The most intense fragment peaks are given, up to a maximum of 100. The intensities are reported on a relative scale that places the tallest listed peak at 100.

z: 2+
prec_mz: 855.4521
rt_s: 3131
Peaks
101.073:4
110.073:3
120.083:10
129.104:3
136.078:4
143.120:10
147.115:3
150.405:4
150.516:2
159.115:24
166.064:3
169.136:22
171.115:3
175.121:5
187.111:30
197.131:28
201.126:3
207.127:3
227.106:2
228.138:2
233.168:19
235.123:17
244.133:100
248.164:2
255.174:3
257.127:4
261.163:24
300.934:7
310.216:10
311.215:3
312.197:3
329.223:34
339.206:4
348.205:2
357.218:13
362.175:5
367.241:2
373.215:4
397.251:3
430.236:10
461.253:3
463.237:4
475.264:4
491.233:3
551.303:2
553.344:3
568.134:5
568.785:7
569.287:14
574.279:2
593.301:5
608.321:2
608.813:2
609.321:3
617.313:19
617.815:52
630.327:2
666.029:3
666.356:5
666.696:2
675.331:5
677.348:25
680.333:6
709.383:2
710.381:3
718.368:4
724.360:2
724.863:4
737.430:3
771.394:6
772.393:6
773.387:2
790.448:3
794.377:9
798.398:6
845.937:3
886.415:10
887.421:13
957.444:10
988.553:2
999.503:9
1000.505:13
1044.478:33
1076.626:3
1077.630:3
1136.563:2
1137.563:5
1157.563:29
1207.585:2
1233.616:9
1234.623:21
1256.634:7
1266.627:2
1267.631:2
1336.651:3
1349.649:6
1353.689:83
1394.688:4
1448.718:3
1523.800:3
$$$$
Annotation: y(1) +K = 147.115, y(3) +PE = 373.215, y(4) +G = 430.236, y(5) +Y = 593.301, y(6) +S = 680.333, y(7) +N = 794.377, y(8) +Y = 957.444, y(9) +S = 1044.478, y(10) +I = 1157.563, y(11) +V = 1256.634, y(12) +P = 1353.689, y(12)²⁺ = 677.348, y(14) +GL = 1523.800, b(2) +SV = 187.111, b(3) +G = 244.133, b(4) +L = 357.218, b(6) +PV = 553.344, y(1)-H2O = 129.104, y(12)-NH3 = 1336.651, b(4)-H2O = 339.206, a(2) = 159.115, a(4) = 329.223, internal GL-CO = 143.120, internal PV-CO = 169.136, internal GL = 171.115, internal PV = 197.131, internal IS = 201.126, internal PE = 227.106, internal LPV = 310.216, internal VGLP = 367.241, internal PVIS = 397.251, immonium Y = 136.078
Putative peptide: SVGLPVISYNSYGPEK
Assignment confidence: 0.99
Molecular formula: C78H120N18O25 | Explained intensity: 56% | Bond coverage: 13 of 15 | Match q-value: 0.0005 | Protein: Glycosyltransferase family 4 protein (CNY62_02900, A0A1D2KXV3) | Position in protein: 303-318 | Neutral mass: 1708.890 Da | Specificity: one end was not made by the enzyme | Residues the ladder does not order: S1-V2, P14-E15

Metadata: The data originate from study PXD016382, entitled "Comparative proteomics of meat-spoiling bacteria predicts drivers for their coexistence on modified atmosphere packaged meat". Conditions of this sample: material: bacterial cells; medium: meat simulation medium; time: exponential growth phase. Digestion of the proteins employed trypsin. The mass spectrometer used was Q Exactive HF-X, with HCD as the fragmentation method.